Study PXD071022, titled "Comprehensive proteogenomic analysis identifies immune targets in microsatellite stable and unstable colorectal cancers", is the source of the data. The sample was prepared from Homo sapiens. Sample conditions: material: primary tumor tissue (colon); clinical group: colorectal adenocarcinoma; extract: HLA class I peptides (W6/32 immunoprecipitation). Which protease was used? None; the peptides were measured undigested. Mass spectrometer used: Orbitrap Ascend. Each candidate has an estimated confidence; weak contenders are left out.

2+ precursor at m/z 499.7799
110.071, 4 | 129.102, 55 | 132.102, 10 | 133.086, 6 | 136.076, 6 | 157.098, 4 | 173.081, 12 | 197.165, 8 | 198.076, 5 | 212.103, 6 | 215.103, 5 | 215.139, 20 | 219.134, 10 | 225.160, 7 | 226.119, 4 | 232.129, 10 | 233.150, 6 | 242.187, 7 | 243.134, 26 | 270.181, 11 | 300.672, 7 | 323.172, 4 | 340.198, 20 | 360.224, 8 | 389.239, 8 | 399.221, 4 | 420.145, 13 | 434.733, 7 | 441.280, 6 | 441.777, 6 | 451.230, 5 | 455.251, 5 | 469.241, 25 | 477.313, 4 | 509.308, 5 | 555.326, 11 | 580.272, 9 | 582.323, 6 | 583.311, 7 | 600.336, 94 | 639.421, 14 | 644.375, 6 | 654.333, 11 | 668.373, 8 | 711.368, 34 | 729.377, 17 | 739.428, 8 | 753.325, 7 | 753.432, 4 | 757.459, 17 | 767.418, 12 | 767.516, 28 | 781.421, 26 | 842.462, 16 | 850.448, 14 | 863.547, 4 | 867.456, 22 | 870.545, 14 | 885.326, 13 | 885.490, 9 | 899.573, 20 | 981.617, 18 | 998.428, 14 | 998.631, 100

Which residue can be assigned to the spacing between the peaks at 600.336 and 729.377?
The separation is 129.041, consistent with glutamate (E) at residue mass 129.043.

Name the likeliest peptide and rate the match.
GVIEPNKEL, 0.99

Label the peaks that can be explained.
132.102 y1
389.239 y3
600.336 y5
300.672 y5^2
729.377 y6
842.462 y7
157.098 b2
270.181 b3
399.221 b4
867.456 b8
243.134 y2-H2O
582.323 y5-H2O
583.311 y5-NH3
711.368 y6-H2O
129.102 a2
242.187 a3
340.198 internal PNK
469.241 internal EPNK
Another precursor seems to contribute: KLLGNIKNV [z=2] - y2 232.129, y3 360.224, b6 639.421, y6 644.375, y7 757.459, b7 767.516, y8 870.545